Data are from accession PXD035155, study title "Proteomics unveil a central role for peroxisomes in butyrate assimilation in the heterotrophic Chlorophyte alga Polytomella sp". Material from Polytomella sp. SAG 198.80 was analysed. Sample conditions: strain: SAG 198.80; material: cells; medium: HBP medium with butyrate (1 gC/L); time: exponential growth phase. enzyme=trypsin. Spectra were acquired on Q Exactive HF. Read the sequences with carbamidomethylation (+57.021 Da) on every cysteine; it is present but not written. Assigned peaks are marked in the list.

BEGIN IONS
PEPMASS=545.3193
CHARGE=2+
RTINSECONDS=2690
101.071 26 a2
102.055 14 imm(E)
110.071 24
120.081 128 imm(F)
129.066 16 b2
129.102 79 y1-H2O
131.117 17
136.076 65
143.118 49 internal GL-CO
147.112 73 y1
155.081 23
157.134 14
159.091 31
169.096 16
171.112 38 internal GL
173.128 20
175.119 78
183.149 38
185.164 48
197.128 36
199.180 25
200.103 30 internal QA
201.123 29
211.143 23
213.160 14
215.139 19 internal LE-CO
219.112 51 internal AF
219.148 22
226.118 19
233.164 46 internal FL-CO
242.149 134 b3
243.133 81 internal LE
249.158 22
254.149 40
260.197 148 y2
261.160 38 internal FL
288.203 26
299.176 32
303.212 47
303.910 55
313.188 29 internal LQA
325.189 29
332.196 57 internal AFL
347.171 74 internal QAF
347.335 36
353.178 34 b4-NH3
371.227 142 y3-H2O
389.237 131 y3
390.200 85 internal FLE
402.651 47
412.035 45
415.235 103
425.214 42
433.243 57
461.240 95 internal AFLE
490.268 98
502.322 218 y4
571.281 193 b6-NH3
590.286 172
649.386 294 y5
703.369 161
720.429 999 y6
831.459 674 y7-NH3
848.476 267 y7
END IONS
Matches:
  AGLQAFLELK	confident, 99%
PTMs: none
Formula: C51H84N12O14
Share of listed intensity explained: 73%
Source protein: pyruvate decarboxylase (PPAR00522_LOCUS7740, A0A7S0YE52)